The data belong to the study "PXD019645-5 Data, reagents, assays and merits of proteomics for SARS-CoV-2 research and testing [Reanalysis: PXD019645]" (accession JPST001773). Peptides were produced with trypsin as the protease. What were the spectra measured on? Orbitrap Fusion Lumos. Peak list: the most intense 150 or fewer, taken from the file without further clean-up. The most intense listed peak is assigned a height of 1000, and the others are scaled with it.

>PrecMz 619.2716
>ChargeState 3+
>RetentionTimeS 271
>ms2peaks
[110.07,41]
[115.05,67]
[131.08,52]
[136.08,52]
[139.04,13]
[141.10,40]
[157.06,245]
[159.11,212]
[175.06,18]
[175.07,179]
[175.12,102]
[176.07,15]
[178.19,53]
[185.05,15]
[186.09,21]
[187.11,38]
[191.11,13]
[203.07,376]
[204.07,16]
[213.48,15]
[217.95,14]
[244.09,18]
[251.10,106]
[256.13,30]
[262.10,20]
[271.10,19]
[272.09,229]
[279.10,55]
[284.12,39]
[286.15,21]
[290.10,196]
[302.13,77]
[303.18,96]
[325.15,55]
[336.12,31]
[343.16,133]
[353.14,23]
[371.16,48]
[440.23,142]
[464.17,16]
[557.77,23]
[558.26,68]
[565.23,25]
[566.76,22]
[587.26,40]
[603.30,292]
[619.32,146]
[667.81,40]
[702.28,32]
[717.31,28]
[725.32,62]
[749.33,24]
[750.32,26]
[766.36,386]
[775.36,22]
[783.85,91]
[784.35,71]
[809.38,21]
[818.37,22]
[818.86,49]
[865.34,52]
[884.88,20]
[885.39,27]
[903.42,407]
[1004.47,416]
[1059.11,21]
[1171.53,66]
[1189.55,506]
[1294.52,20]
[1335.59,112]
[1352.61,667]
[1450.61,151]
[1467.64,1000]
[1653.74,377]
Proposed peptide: SDSVDYGQTHYYHQR
Reliability: high, 99%
Mods: none
Precursor error: +0.4 ppm
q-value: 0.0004
Peak annotations: 175.12 -> y_1 | 303.18 -> y_2 | 440.23 -> y_3 | 603.30 -> y_4 | 766.36 -> y_5 | 903.42 -> y_6 | 1004.47 -> y_7 | 1189.55 -> y_9 | 1352.61 -> y_10 | 1467.64 -> y_11 | 783.85 -> y_12++ | 1653.74 -> y_13 | 884.88 -> y_14++ | 203.07 -> b_2 | 290.10 -> b_3 | 286.15 -> y_2-NH3 | 749.33 -> y_5-NH3 | 558.26 -> y_8-NH3++ | 1171.53 -> y_9-H2O | 1335.59 -> y_10-NH3 | 667.81 -> y_10-H2O++ | 1450.61 -> y_11-NH3 | 725.32 -> y_11-H2O++ | 818.37 -> y_13-H2O++ | 818.86 -> y_13-NH3++ | 185.05 -> b_2-H2O | 272.09 -> b_3-H2O | 371.16 -> b_4-H2O | 175.07 -> a_2 | 262.10 -> a_3 | 159.11 -> internal-SV-CO | 186.09 -> internal-GQ | 187.11 -> internal-SV | 251.10 -> internal-DY-CO | 279.10 -> internal-DY | 284.12 -> internal-DSV-H2O | 302.13 -> internal-DSV | 336.12 -> internal-DYG | 464.17 -> internal-DYGQ | 110.07 -> imm H | 136.08 -> imm Y | 176.07 -> a_2 isotope | 204.07 -> b_2 isotope